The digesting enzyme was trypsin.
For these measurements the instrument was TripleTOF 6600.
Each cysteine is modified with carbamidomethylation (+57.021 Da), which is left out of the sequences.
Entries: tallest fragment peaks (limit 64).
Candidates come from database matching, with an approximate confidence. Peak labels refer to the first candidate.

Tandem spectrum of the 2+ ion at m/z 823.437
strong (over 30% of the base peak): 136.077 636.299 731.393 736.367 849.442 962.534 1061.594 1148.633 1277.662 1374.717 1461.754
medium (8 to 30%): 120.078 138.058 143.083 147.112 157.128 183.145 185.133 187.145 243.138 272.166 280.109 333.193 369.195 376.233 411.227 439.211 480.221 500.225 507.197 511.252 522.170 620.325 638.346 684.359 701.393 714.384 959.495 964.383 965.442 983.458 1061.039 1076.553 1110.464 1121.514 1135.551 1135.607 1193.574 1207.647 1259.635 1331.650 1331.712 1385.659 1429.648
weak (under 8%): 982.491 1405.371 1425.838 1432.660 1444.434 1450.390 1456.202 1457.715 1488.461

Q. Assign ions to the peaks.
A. 147.112 = y1+, 333.193 = y2+, 684.359 = b7+, 731.393 = y14++, 736.367 = y7+, 849.442 = y8+, 962.534 = y9+, 1061.594 = y10+, 1148.633 = y11+, 1277.662 = y12+, 1374.717 = y13+, 1461.754 = y14+

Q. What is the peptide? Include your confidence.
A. AISPESVLITSSGAWK
Probability: 90%